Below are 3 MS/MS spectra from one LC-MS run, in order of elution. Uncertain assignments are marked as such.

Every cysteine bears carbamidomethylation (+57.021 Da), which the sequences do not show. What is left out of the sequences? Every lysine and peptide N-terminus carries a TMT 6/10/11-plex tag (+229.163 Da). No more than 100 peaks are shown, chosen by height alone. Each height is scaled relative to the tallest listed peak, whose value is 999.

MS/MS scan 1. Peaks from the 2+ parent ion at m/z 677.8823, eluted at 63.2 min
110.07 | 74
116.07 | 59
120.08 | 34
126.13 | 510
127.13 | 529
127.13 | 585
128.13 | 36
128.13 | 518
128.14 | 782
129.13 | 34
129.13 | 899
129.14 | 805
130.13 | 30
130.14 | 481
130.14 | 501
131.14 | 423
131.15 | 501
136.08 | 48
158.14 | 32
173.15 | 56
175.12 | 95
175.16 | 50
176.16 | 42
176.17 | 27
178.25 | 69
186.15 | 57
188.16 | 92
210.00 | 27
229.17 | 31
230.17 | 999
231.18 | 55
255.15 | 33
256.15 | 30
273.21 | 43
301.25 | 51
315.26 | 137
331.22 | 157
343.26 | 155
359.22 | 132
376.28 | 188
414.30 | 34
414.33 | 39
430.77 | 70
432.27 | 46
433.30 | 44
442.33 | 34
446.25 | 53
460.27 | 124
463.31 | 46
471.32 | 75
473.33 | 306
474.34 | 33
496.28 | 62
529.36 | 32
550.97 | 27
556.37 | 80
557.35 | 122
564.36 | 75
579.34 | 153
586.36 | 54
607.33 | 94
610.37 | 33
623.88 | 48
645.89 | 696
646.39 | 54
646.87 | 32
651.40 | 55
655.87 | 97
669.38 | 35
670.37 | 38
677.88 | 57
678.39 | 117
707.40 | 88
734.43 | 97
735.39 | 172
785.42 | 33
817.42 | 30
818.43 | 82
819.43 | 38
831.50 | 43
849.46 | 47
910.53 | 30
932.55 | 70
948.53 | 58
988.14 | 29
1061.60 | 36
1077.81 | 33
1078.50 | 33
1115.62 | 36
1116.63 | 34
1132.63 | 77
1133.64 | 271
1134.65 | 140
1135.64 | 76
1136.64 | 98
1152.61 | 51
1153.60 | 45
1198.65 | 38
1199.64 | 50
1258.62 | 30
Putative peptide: ETFQM(ox)PK
Chance of being right: 0.70
Close rivals: none in contention
Labelled peaks:
* 120.08 = Imm-F
* 126.13 = reporter
* 127.13 = reporter
* 127.13 = reporter
* 128.13 = reporter
* 128.13 = reporter
* 128.14 = reporter
* 129.13 = reporter
* 129.13 = reporter
* 129.14 = reporter
* 130.13 = reporter
* 130.14 = reporter
* 130.14 = reporter
* 131.14 = reporter
* 131.15 = reporter
* 230.17 = tag ion
* 231.18 = tag ion M+1
* 331.22 = a1
* 359.22 = b1
* 376.28 = y1
* 432.27 = a2
* 460.27 = b2
* 473.33 = y2
* 474.34 = y2 M+1
* 556.37 = y3-CH4SO
* 579.34 = a3
* 607.33 = b3
* 645.89 = p-CH4SO(2+)
* 646.39 = p-CH4SO(2+) M+1
* 677.88 = p(2+)
* 707.40 = a4
* 735.39 = b4
* 818.43 = b5-CH4SO
* 819.43 = b5-CH4SO M+1
* 831.50 = y5-CH4SO
* 932.55 = y6-CH4SO

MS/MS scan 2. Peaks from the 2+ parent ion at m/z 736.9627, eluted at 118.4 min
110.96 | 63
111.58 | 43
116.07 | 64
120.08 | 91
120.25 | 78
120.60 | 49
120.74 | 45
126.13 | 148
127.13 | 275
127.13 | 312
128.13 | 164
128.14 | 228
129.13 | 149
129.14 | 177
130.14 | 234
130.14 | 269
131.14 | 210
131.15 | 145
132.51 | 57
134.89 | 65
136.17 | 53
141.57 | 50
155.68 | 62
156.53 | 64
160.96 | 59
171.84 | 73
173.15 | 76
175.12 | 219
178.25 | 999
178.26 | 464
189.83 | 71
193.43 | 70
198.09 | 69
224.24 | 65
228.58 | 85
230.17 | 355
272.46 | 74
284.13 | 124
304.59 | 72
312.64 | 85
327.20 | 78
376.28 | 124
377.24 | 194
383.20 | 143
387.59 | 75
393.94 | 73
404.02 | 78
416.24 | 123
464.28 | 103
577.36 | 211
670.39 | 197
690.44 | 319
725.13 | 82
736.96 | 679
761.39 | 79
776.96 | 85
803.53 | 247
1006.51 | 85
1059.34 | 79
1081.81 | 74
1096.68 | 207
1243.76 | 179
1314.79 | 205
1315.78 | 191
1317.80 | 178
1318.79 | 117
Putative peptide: FSLILPGEVLR
Chance of being right: 0.80
Close rivals: none in contention
Labelled peaks:
* 120.08 = Imm-F
* 126.13 = reporter
* 127.13 = reporter
* 127.13 = reporter
* 128.13 = reporter
* 128.14 = reporter
* 129.13 = reporter
* 129.14 = reporter
* 130.14 = reporter
* 130.14 = reporter
* 131.14 = reporter
* 131.15 = reporter
* 175.12 = y1
* 230.17 = tag ion
* 284.13 = PGE internal
* 377.24 = b1
* 383.20 = PGEV internal
* 464.28 = b2
* 577.36 = b3
* 670.39 = y6
* 690.44 = b4
* 736.96 = p(2+)
* 803.53 = b5
* 1096.68 = y10

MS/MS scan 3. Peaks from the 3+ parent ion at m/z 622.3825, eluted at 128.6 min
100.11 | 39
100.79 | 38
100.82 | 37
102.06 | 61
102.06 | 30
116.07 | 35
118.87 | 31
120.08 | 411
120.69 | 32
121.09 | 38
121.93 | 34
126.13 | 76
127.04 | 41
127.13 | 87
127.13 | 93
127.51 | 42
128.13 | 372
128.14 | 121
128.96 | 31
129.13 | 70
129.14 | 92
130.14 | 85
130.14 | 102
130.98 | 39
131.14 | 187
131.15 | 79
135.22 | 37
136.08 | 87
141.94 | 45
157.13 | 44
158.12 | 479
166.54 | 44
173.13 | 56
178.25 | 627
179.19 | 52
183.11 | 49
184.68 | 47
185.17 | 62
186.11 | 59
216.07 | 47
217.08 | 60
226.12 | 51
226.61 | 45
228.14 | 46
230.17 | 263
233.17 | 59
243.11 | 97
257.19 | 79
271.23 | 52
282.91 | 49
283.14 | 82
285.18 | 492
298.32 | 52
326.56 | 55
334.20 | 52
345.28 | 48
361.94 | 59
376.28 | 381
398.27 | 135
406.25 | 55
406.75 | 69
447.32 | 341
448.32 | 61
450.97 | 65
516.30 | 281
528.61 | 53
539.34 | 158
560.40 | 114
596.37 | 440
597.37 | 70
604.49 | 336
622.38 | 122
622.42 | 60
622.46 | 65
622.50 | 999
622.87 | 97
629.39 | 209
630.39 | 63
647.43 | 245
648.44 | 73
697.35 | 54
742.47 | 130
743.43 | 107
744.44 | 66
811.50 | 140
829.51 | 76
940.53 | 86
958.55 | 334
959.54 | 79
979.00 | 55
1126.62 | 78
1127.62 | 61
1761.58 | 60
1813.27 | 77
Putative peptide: ANTIISEFLSLAK
Chance of being right: 0.99
Close rivals: none in contention
Precursor mass error: +9.7 ppm; Source protein: histidine kinase (Dhaf_0916, B8FY92)
Labelled peaks:
* 102.06 = Imm-E
* 120.08 = Imm-F
* 121.09 = Imm-F M+1
* 126.13 = reporter
* 127.13 = reporter
* 127.13 = reporter
* 128.13 = reporter
* 128.14 = reporter
* 129.13 = reporter
* 129.14 = reporter
* 130.14 = reporter
* 130.14 = reporter
* 131.14 = reporter
* 131.15 = reporter
* 230.17 = tag ion
* 376.28 = y1
* 447.32 = y2
* 448.32 = y2 M+1
* 516.30 = b3
* 560.40 = y3
* 622.38 = p(3+)
* 629.39 = b4
* 630.39 = b4 M+1
* 647.43 = y4
* 648.44 = y4 M+1
* 742.47 = b5
* 811.50 = b6-H2O
* 829.51 = b6
* 940.53 = b7-H2O
* 958.55 = b7
* 959.54 = b7 M+1

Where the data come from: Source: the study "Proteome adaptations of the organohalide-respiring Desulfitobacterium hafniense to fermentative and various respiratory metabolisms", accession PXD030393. Sample: Desulfitobacterium hafniense DCB-2. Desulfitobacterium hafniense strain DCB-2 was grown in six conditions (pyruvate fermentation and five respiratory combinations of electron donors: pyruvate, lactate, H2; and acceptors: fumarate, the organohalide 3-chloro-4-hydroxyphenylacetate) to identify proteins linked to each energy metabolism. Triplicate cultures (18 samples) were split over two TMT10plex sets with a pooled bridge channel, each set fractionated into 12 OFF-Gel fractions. The digesting enzyme was trypsin. The instrument was Orbitrap Fusion Lumos, and the fragmentation method was HCD.